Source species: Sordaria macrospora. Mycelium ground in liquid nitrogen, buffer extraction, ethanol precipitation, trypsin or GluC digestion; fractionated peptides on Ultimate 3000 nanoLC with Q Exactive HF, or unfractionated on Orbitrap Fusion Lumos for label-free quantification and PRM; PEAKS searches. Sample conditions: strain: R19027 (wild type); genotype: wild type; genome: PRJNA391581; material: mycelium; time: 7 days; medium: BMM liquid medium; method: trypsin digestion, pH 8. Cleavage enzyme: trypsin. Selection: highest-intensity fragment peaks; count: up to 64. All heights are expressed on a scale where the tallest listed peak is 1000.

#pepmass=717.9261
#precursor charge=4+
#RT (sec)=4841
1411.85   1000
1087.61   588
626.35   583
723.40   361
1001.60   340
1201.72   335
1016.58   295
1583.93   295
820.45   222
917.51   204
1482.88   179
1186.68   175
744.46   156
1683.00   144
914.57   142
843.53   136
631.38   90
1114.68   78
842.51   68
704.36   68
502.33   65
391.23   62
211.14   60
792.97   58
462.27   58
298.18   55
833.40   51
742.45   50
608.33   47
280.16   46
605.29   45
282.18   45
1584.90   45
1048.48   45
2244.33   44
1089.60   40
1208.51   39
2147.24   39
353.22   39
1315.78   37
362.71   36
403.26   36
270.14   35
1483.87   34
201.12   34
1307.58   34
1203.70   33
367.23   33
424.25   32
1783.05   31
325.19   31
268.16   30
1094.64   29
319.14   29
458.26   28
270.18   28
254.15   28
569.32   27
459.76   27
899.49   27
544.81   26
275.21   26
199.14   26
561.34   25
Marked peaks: [(275.21, "y2"), (403.26, "y3"), (502.33, "y4"), (631.38, "y5"), (744.46, "y6"), (843.53, "y7"), (914.57, "y8"), (1001.60, "y9"), (1114.68, "y10"), (1201.72, "y11"), (1411.85, "y13"), (1482.88, "y14"), (1583.93, "y15"), (1683.00, "y16"), (458.26, "b4"), (626.35, "b6"), (723.40, "b7"), (820.45, "b8"), (917.51, "b9"), (1016.58, "b10"), (1087.61, "b11"), (1186.68, "b12"), (608.33, "b6-H2O"), (899.49, "b9-H2O"), (199.14, "int. VV"), (201.12, "int. VT"), (211.14, "int. PI"), (268.16, "int. PVA"), (270.14, "int. TPA"), (270.18, "int. VAV"), (280.16, "int. PIS-H2O"), (282.18, "int. API"), (298.18, "int. PIS"), (367.23, "int. PVAV"), (391.23, "int. PPPV"), (462.27, "int. PPPVA"), (561.34, "int. PPPVAV"), (569.32, "int. PISLSA")]
Peptide: KLDTPAPPPVAVVTAPISLSAVIEVQKK
Estimated confidence: confident
Modified residues: none; Elemental formula: C132H226N32O38; Calculated mass: 2867.6736 Da; Mass error: +0.6 ppm; Intensity explained: 85%; Bonds covered: 21 of 27; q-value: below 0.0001; Residues the ladder does not order: K1-T4, P5-A6, P16-I17
Probable co-eluting peptide: GFNIDSLVVC[+57.0215]NTEVDDLSR [z=3] - b3 319.14, y5 605.29, y6 704.36, y7 833.40, y10 1208.51